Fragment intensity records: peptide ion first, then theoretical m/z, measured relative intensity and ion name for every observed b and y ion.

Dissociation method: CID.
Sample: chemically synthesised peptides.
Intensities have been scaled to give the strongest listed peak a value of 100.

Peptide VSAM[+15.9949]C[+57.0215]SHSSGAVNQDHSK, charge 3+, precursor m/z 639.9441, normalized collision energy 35
[866.362, 100] y16++
[909.878, 91] y17++
[728.332, 69] y6+
[830.844, 62] y15++
[757.326, 45] y14++
[546.216, 38] b11++
[827.401, 27] y7+
[565.211, 24] b5+
[565.265, 24] y11++
[1091.424, 19] b11+
[614.289, 18] y5+
[716.801, 18] b14++
[405.180, 16] b4+
[414.204, 15] y7++
[886.360, 14] b17++
[486.231, 12] y4+
[955.459, 11] y9+
[842.844, 9] b16++
[364.670, 9] y6++
[789.302, 8] b7+
[677.311, 6] y13++
[371.204, 6] y3+
[482.187, 5] b9++
[187.108, 5] b2+
[1190.493, 5] b12+
[633.795, 5] y12++
[774.314, 5] b15++
[876.334, 4] b8+
[510.697, 4] b10++
[234.145, 4] y2+
[1042.491, 3] y10+
[438.671, 3] b8++
[898.438, 3] y8+
[963.366, 1] b9+
[1020.387, 1] b10+
[1304.536, 1] b13+
[243.619, 1] y4++
[258.145, 1] b3+
[1129.523, 1] y11+

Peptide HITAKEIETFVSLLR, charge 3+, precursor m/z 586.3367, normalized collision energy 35
[753.930, 100] y13++
[482.777, 82] y8++
[793.457, 41] b7+
[488.319, 32] y4+
[810.472, 31] y14++
[512.277, 31] b9++
[835.504, 30] y7+
[964.546, 24] y8+
[734.456, 22] y6+
[397.232, 21] b7++
[251.150, 17] b2+
[735.404, 12] b13++
[551.330, 11] b5+
[461.753, 10] b8++
[635.346, 9] b11++
[401.287, 7] y3+
[667.888, 6] y11++
[680.373, 6] b6+
[922.499, 5] b8+
[423.235, 5] b4+
[678.862, 4] b12++
[703.406, 4] y12++
[288.203, 4] y2+
[1077.630, 4] y9+
[1206.673, 3] y10+
[539.319, 3] y9++
[175.119, 2] y1+
[1023.547, 2] b9+
[352.198, 2] b3+
[418.255, 2] y7++
[603.840, 1] y10++
[367.732, 1] y6++
[201.147, 1] y3++
[585.811, 1] b10++
[212.121, 1] b4++
[294.197, 1] y5++
[587.388, 1] y5+
[276.169, 1] b5++
[1334.768, 1] y11+
[1170.615, 1] b10+
[1405.805, 1] y12+

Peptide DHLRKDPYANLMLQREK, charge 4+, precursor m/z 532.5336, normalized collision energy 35
[681.864, 100] y11++
[383.204, 29] b6++
[673.399, 11] y5+
[325.690, 11] b5++
[633.337, 10] y10++
[662.344, 10] b11++
[454.911, 9] y11+++
[513.262, 7] b8++
[625.680, 6] y15+++
[661.007, 5] b16+++
[560.315, 4] y4+
[516.287, 4] y8++
[253.093, 3] b2+
[605.802, 3] b10++
[551.805, 3] y9++
[739.377, 3] y12++
[432.257, 3] y3+
[804.440, 3] y6+
[650.373, 2] b5+
[523.273, 2] b13+++
[727.864, 2] b12++
[366.177, 2] b3+
[366.189, 2] b9+++
[765.400, 2] b6+
[671.367, 2] y16+++
[459.265, 2] y7++
[337.203, 1] y5++
[402.723, 1] y6++
[548.780, 1] b9++
[522.278, 1] b4+
[441.898, 1] b11+++
[404.204, 1] b10+++
[803.424, 1] y13++
[422.561, 1] y10+++
[917.524, 1] y7+
[784.406, 1] b13++
[276.155, 1] y2+
[187.443, 1] y4+++
[225.138, 1] y5+++
[217.463, 1] b5+++
[1031.567, 1] y8+
[848.435, 1] b14++
[280.661, 1] y4++
[368.206, 1] y9+++
[344.527, 1] y8+++
[342.510, 1] b8+++
[485.578, 1] b12+++
[862.453, 1] b7+
[1102.604, 1] y9+
[216.632, 1] y3++
[288.156, 1] b7+++
[926.486, 1] b15++
[1006.547, 1] y16++
[881.475, 1] y14++
[1265.667, 1] y10+
[1025.516, 1] b8+
[1096.553, 1] b9+
[1362.720, 1] y11+

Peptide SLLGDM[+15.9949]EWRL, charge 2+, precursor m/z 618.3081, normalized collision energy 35
[518.250, 100] y8++
[552.761, 32] b9++
[922.409, 31] y7+
[288.203, 15] y2+
[1035.493, 11] y8+
[474.282, 9] y3+
[948.413, 8] b8+
[201.123, 6] b2+
[314.207, 6] b3+
[750.360, 6] y5+
[865.387, 6] y6+
[486.256, 5] b5+
[603.325, 4] y4+
[762.334, 3] b7+
[574.792, 2] y9++
[371.229, 1] b4+
[433.197, 1] y6++
[461.708, 1] y7++
[1104.514, 1] b9+
[633.291, 1] b6+
[375.684, 1] y5++
[1148.577, 1] y9+

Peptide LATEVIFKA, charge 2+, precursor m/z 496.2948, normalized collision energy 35
[451.771, 100] b8++
[478.302, 26] y4+
[807.461, 21] y7+
[627.371, 20] b6+
[774.440, 19] b7+
[514.287, 19] b5+
[185.128, 9] b2+
[404.234, 7] y7++
[365.218, 5] y3+
[902.535, 4] b8+
[577.371, 4] y5+
[415.219, 4] b4+
[706.413, 3] y6+
[218.150, 3] y2+
[286.176, 2] b3+
[878.498, 2] y8+
[439.753, 1] y8++
[353.710, 1] y6++

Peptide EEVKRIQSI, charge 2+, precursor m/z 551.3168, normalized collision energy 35
[422.274, 100] y7++
[485.769, 57] b8++
[486.256, 33] b4+
[616.378, 31] y5+
[744.473, 28] y6+
[486.795, 20] y8++
[442.253, 13] b7++
[843.541, 12] y7+
[219.134, 11] y2+
[259.092, 10] b2+
[883.500, 10] b7+
[347.193, 8] y3+
[642.357, 7] b5+
[970.532, 4] b8+
[755.441, 3] b6+
[358.161, 3] b3+
[972.584, 1] y8+
[321.682, 1] b5++
[308.692, 1] y5++

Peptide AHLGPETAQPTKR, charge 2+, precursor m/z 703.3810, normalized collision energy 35
[1084.575, 100] y10+
[599.333, 93] y11++
[1027.553, 52] y9+
[1197.659, 50] y11+
[322.187, 38] b3+
[501.314, 31] y4+
[209.103, 21] b2+
[905.448, 20] b9+
[629.373, 14] y5+
[801.458, 12] y7+
[379.209, 12] b4+
[605.304, 11] b6+
[1231.643, 10] b12+
[667.862, 9] y12++
[514.280, 8] y9++
[542.791, 8] y10++
[777.389, 7] b8+
[1103.548, 3] b11+
[930.500, 2] y8+
[476.262, 2] b5+
[303.156, 1] b6++
[303.214, 1] y2+
[552.278, 1] b11++
[404.262, 1] y3+
[465.754, 1] y8++
[389.198, 1] b8++
[453.227, 1] b9++
[1002.500, 1] b10+
[401.233, 1] y7++

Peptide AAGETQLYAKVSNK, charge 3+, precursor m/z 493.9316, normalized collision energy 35
[669.357, 100] y12++
[576.325, 9] y10++
[704.875, 8] y13++
[640.846, 4] y11++
[525.801, 2] y9++
[329.146, 2] b4+
[143.081, 2] b2+
[405.229, 1] y7++
[461.771, 1] y8++
[200.103, 1] b3+
[323.698, 1] y6++
[430.193, 1] b5+
[566.803, 1] b11++
[517.269, 1] b10++
[288.179, 1] y5++
[348.188, 1] y3+
[646.388, 1] y6+
[558.252, 1] b6+
[905.436, 1] b9+
[809.452, 1] y7+
[834.399, 1] b8+
[667.341, 1] b13++
[575.351, 1] y5+
[147.113, 1] y1+
[610.320, 1] b12++
[922.536, 1] y8+
[261.156, 1] y2+

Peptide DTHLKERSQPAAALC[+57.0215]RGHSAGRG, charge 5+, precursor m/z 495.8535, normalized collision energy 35
[606.804, 100] y12++
[667.844, 65] b12++
[703.363, 59] b13++
[535.767, 48] y10++
[479.225, 41] y9++
[677.010, 41] b18+++
[548.281, 38] b9++
[632.326, 36] b11++
[503.588, 36] y15+++
[447.231, 29] y5+
[360.199, 21] y4+
[460.902, 21] y14+++
[584.290, 17] y6+
[584.633, 17] y17+++
[289.162, 14] y3+
[354.141, 13] b3+
[404.872, 13] y12+++
[642.323, 13] y13++
[381.193, 12] y11+++
[560.283, 11] b15+++
[595.320, 10] b5+
[484.251, 9] b8++
[631.323, 8] b17+++
[690.849, 7] y14++
[596.807, 7] b10++
[627.647, 7] y18+++
[224.119, 7] y5++
[440.735, 6] b7++
[292.649, 5] y6++
[670.345, 5] y19+++
[641.311, 4] y7+
[612.316, 4] b16+++
[708.040, 3] y20+++
[506.939, 3] b14+++
[217.082, 3] b2+
[321.159, 2] y7++
[428.551, 2] y13+++
[797.413, 2] y8+
[195.435, 2] y6+++
[362.685, 2] b6++
[759.905, 2] b14++
[242.126, 1] b6+++
[724.362, 1] b6+
[798.395, 1] y16++
[323.170, 1] b8+++
[729.699, 1] b20+++
[199.111, 1] b5+++
[266.476, 1] y8+++
[232.140, 1] y2+
[294.159, 1] b7+++
[748.707, 1] b21+++
[214.442, 1] y7+++
[946.481, 1] b17++
[1095.554, 1] b9+
[753.726, 1] y21+++
[880.464, 1] b7+
[234.116, 1] b4++
[177.574, 1] b3++
[967.496, 1] b8+
[180.603, 1] y4++
[145.085, 1] y3++
[1192.607, 1] b10+
[1061.556, 1] y20++
[876.445, 1] y17++
[957.443, 1] y9+
[1141.564, 1] y11+
[1070.527, 1] y10+
[1200.607, 1] b22++

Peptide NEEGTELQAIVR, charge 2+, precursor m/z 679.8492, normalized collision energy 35
[986.563, 100] y9+
[1115.605, 81] y10+
[699.451, 78] y6+
[586.367, 64] y5+
[458.309, 58] y4+
[828.494, 55] y7+
[274.187, 34] y2+
[1085.511, 32] b10+
[373.135, 29] b3+
[387.271, 28] y3+
[929.541, 27] y8+
[244.093, 24] b2+
[1184.579, 24] b11+
[901.390, 22] b8+
[660.247, 19] b6+
[558.306, 18] y10++
[972.427, 15] b9+
[773.331, 14] b7+
[531.205, 12] b5+
[622.828, 10] y11++
[430.157, 6] b4+
[493.785, 1] y9++
[465.274, 1] y8++
[350.229, 1] y6++
[1244.648, 1] y11+

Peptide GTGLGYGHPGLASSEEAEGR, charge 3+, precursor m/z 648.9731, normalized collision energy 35
[808.869, 100] y16++
[893.921, 31] y18++
[628.307, 26] b14++
[698.826, 22] y14++
[780.358, 14] y15++
[601.786, 11] y12++
[865.411, 8] y17++
[561.263, 7] y5+
[432.220, 7] y4+
[690.305, 6] y6+
[864.369, 5] y8+
[757.350, 5] b16++
[777.337, 4] y7+
[329.182, 4] b4+
[692.828, 4] b15++
[584.791, 4] b13++
[541.275, 3] b12++
[857.389, 3] b18++
[743.347, 3] b8+
[792.868, 3] b17++
[935.406, 3] y9+
[549.267, 2] b6+
[361.183, 2] y3+
[232.140, 2] y2+
[670.315, 2] y13++
[885.900, 2] b19++
[1202.565, 2] y12+
[505.756, 1] b11++
[468.207, 1] y9++
[606.288, 1] b7+
[389.172, 1] y7++
[1081.542, 1] b12+
[386.203, 1] b5+
[553.260, 1] y11++
[1010.505, 1] b11+
[840.400, 1] b9+
[345.656, 1] y6++
[449.214, 1] b10++
[216.098, 1] b3+
[372.177, 1] b8++
[897.421, 1] b10+
[1168.575, 1] b13+
[1048.491, 1] y10+
[281.135, 1] y5++
[1105.512, 1] y11+
[944.445, 1] y19++
[1255.607, 1] b14+
[1384.649, 1] b15+
[181.095, 1] y3++

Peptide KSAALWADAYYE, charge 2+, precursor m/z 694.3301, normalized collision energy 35
[1077.536, 100] b10+
[620.803, 62] b11++
[311.124, 42] y2+
[657.372, 26] b6+
[1240.600, 25] b11+
[914.473, 23] b9+
[471.293, 20] b5+
[917.368, 17] y7+
[731.288, 12] y6+
[728.409, 12] b7+
[539.272, 10] b10++
[474.187, 8] y3+
[660.251, 7] y5+
[843.436, 7] b8+
[545.224, 4] y4+
[1030.452, 4] y8+
[358.208, 2] b4+
[1172.526, 2] y10+
[457.740, 2] b9++
[1101.489, 1] y9+
[422.222, 1] b8++
[287.171, 1] b3+
[329.190, 1] b6++
[1259.558, 1] y11+
[216.134, 1] b2+